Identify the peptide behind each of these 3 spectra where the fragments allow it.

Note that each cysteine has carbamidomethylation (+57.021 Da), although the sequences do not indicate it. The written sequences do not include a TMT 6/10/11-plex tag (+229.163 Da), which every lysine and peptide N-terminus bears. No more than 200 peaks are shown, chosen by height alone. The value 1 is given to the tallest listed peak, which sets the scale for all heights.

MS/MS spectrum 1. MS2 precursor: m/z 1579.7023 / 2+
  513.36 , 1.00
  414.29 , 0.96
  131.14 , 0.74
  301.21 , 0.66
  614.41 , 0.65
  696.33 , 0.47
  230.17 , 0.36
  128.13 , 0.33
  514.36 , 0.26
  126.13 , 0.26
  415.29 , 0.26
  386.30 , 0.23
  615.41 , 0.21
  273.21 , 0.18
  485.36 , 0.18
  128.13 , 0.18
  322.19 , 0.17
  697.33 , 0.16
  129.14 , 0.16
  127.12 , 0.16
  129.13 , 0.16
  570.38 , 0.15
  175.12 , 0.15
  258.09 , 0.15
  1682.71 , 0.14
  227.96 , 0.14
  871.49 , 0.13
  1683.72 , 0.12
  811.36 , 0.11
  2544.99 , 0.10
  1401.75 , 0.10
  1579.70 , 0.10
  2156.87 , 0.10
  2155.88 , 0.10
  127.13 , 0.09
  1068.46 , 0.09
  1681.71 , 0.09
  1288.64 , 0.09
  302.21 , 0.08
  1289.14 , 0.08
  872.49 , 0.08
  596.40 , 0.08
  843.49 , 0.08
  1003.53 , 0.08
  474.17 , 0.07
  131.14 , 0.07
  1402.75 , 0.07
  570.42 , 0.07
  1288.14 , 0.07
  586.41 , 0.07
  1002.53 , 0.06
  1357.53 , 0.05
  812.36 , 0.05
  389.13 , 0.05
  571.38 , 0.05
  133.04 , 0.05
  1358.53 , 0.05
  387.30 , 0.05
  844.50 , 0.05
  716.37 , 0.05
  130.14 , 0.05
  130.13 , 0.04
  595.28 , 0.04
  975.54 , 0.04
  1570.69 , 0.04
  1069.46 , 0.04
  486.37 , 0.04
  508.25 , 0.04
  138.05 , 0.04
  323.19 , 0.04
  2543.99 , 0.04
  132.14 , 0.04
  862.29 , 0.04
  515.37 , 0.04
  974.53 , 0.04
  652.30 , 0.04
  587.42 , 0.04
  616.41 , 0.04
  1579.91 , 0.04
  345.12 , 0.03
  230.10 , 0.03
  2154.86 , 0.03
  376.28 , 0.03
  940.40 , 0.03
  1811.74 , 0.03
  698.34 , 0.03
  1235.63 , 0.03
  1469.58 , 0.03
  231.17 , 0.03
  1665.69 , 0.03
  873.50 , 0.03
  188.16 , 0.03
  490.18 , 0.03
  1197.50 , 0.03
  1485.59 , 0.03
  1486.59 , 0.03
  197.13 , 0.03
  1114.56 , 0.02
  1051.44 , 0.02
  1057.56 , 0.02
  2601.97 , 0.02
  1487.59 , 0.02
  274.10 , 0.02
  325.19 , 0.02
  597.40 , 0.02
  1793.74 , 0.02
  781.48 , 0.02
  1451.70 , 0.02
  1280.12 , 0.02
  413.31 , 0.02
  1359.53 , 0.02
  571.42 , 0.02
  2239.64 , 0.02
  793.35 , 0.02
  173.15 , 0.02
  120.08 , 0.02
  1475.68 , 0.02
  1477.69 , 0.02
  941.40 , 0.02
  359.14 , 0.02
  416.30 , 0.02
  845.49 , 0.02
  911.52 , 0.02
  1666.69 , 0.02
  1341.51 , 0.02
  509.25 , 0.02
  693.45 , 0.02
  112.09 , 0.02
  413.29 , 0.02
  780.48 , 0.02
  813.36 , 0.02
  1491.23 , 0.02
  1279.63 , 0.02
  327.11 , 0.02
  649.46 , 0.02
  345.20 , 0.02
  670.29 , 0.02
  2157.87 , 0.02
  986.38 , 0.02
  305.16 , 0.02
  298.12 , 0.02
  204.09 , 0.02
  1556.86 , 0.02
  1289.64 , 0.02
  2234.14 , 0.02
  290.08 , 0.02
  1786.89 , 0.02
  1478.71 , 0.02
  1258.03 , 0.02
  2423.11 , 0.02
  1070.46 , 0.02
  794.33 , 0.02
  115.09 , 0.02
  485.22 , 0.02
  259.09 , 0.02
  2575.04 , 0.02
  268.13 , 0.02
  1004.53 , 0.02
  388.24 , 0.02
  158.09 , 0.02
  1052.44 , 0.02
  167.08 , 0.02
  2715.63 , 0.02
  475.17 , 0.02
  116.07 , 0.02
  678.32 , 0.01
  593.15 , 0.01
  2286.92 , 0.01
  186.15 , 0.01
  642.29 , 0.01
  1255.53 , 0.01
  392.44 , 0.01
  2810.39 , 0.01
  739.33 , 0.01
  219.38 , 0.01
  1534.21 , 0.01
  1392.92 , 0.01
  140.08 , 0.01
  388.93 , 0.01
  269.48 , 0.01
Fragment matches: 175.12 = y1, 322.19 = y2, 508.25 = y4, 595.28 = y5, 696.33 = y6, 811.36 = y7, 940.40 = y8, 1068.46 = y9, 1197.50 = y10, 1357.53 = y11, 1485.59 = y12, 1681.71 = y14, 2154.86 = y18, 301.21 = b1, 414.29 = b2, 513.36 = b3, 614.41 = b4, 871.49 = b6, 1002.53 = b7, 1475.68 = b11, 158.09 = y1-NH3, 305.16 = y2-NH3, 678.32 = y6-H2O, 793.35 = y7-H2O, 794.33 = y7-NH3, 1793.74 = y15-NH3, 596.40 = b4-H2O, 693.45 = b5-H2O, 273.21 = a1, 386.30 = a2, 485.36 = a3, 586.41 = a4, 843.49 = a6, 974.53 = a7, 197.13 = internal PV, 230.10 = internal PC-CO, 258.09 = internal PC, 274.10 = internal SGE, 290.08 = internal CE, 325.19 = internal PVQ, 327.11 = internal PSC-H2O, 345.12 = internal PSC, 359.14 = internal TPC, 389.13 = internal PCM, 474.17 = internal PSCE, 485.22 = internal PVQC, 490.18 = internal TPCM, 670.29 = internal PSCEPV, 112.09 = immonium R-NH3, 120.08 = immonium F, 133.04 = immonium C(cam), 230.17 = intact tag, 126.13 = reporter ion, 127.12 = reporter ion, 127.13 = reporter ion, 128.13 = reporter ion, 128.13 = reporter ion, 129.13 = reporter ion, 129.14 = reporter ion, 130.13 = reporter ion, 130.14 = reporter ion, 131.14 = reporter ion, 131.14 = reporter ion, 132.14 = reporter ion+i, 231.17 = intact tag+i, 259.09 = internal PC+i, 302.21 = b1+i, 323.19 = y2+i, 387.30 = a2+i, 415.29 = b2+i, 416.30 = b2+2i, 475.17 = internal PSCE+i, 486.37 = a3+i, 509.25 = y4+i, 514.36 = b3+i, 515.37 = b3+2i, 587.42 = a4+i, 597.40 = b4-H2O+i, 615.41 = b4+i, 616.41 = b4+2i, 697.33 = y6+i, 698.34 = y6+2i, 812.36 = y7+i, 813.36 = y7+2i, 844.50 = a6+i, 845.49 = a6+2i, 872.49 = b6+i, 873.50 = b6+2i, 941.40 = y8+i, 975.54 = a7+i, 1003.53 = b7+i, 1004.53 = b7+2i, 1069.46 = y9+i, 1070.46 = y9+2i, 1358.53 = y11+i, 1359.53 = y11+2i, 1486.59 = y12+i, 1487.59 = y12+2i, 1682.71 = y14+i, 1683.72 = y14+2i, 2155.88 = y18+i, 2156.87 = y18+2i, 2157.87 = y18+3i
First choice: ALVTPCMPSCEPVQCEQEDTSGEFR selected as M+2 [medium, 70%]; alternatively ALVTPCMPSCEPVQ(deam)CEQEDTSGEFR selected as M+1 [very low, 25%]

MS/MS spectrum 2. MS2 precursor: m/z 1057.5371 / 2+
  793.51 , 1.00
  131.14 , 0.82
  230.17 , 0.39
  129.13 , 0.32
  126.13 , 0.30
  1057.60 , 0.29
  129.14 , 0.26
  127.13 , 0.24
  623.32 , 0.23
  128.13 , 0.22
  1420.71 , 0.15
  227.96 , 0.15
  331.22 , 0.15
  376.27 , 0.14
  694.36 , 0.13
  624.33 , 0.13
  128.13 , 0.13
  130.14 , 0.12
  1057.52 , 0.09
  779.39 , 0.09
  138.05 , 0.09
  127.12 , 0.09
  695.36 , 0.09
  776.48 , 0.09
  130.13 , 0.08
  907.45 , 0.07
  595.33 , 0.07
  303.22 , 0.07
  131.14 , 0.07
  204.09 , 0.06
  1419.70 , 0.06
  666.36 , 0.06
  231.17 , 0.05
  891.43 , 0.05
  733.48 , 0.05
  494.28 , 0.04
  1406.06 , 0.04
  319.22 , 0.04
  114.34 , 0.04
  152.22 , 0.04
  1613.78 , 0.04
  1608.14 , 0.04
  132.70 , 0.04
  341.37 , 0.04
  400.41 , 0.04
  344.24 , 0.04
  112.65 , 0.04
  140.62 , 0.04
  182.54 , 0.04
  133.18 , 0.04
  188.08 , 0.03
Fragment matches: 376.27 = y1, 779.39 = y4, 907.45 = y5, 1419.70 = y10, 331.22 = b1, 494.28 = b2, 623.32 = b3, 694.36 = b4, 303.22 = a1, 595.33 = a3, 666.36 = a4, 230.17 = intact tag, 126.13 = reporter ion, 127.12 = reporter ion, 127.13 = reporter ion, 128.13 = reporter ion, 128.13 = reporter ion, 129.13 = reporter ion, 129.14 = reporter ion, 130.13 = reporter ion, 130.14 = reporter ion, 131.14 = reporter ion, 131.14 = reporter ion, 231.17 = intact tag+i, 624.33 = b3+i, 695.36 = b4+i, 1420.71 = y10+i
First choice: TYEAPTQSVQCNEK selected as M+1 [high, 99%]

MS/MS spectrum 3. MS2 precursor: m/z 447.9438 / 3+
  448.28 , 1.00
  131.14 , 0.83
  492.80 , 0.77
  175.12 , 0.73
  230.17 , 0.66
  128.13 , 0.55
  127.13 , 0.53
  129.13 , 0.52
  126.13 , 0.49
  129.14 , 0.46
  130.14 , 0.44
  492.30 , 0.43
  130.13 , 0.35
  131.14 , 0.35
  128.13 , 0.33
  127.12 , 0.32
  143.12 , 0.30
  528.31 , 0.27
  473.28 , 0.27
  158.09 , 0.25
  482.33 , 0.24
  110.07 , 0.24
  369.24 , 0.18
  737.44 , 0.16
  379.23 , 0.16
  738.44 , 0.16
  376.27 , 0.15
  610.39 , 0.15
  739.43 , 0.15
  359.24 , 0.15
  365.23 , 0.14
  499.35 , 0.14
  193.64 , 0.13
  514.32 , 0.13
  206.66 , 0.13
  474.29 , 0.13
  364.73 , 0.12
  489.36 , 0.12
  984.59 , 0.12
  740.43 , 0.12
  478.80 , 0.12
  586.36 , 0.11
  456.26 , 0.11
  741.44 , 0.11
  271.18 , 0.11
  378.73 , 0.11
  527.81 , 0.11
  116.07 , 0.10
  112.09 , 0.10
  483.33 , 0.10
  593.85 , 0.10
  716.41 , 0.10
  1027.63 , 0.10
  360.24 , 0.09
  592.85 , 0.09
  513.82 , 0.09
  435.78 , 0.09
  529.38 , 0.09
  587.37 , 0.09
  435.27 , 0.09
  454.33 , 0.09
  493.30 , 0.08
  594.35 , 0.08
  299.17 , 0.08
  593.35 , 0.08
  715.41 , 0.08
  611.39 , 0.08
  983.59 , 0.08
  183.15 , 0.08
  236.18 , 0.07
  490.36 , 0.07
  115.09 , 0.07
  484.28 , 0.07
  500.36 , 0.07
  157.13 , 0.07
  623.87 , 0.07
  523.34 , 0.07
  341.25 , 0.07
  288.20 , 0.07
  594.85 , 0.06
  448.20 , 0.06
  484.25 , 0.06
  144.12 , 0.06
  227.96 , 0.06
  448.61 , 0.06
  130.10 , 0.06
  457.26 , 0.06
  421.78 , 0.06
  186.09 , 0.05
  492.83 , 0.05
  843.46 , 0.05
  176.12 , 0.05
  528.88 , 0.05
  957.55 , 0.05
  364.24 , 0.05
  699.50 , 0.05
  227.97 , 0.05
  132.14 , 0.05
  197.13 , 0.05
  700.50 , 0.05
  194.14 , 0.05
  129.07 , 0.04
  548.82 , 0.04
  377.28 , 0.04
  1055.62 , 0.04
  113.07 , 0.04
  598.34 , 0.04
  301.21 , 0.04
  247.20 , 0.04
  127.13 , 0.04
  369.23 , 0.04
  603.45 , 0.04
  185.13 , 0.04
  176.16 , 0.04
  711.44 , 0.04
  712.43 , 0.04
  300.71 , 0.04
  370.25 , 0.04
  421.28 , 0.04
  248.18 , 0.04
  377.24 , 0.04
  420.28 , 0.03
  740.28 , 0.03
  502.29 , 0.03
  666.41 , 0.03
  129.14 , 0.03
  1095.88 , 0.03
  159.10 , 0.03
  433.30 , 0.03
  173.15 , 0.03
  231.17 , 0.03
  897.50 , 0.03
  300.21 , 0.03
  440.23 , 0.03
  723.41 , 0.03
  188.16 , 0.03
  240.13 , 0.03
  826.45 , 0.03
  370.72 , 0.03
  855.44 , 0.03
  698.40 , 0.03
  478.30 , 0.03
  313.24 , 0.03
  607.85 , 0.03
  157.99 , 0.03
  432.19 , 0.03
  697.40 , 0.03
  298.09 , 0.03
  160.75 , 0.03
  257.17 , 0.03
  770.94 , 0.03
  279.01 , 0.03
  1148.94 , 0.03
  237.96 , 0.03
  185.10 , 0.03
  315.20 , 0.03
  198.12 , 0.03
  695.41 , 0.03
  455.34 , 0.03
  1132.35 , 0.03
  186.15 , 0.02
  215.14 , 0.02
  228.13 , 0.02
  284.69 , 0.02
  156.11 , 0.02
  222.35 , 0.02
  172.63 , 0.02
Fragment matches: 175.12 = y1, 288.20 = y2, 359.24 = y3, 473.28 = y4, 586.36 = y5, 715.41 = y6, 843.46 = y7, 193.64 = b1²⁺, 499.35 = b2, 378.73 = b4²⁺, 435.27 = b5²⁺, 983.59 = b6, 492.30 = b6²⁺, 527.81 = b7²⁺, 158.09 = y1-NH3, 271.18 = y2-NH3, 456.26 = y4-NH3, 826.45 = y7-NH3, 482.33 = b2-NH3, 610.39 = b3-NH3, 739.43 = b4-NH3, 299.17 = internal LNA, 112.09 = immonium R-NH3, 230.17 = intact tag, 126.13 = reporter ion, 127.12 = reporter ion, 127.13 = reporter ion, 127.13 = reporter ion, 128.13 = reporter ion, 128.13 = reporter ion, 129.13 = reporter ion, 129.14 = reporter ion, 129.14 = reporter ion, 130.13 = reporter ion, 130.14 = reporter ion, 131.14 = reporter ion, 131.14 = reporter ion, 132.14 = reporter ion+i, 159.10 = y1-NH3+i, 176.12 = y1+i, 194.14 = b1²⁺+i, 231.17 = intact tag+i, 435.78 = b5²⁺+i, 457.26 = y4-NH3+i, 474.29 = y4+i, 483.33 = b2-NH3+i, 500.36 = b2+i, 587.37 = y5+i, 611.39 = b3-NH3+i, 740.43 = b4-NH3+i, 741.44 = b4-NH3+2i
First choice: RLQQ(deam)LNAIR [high, 98%]

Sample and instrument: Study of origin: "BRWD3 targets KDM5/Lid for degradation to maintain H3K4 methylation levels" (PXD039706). Material from Drosophila melanogaster was analysed. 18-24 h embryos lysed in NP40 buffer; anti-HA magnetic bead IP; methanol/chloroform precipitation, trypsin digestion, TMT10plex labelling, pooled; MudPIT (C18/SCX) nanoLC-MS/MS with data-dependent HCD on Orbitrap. Experimental condition: material: embryos; time: 18-24 h after egg laying; extract: anti-HA immunoprecipitation; mixed conditions: BRWD3-HA IP and Oregon-R control IP, 3 replicates each. Digestion protease: trypsin. Mass spectrometer Orbitrap Fusion, fragmentation HCD.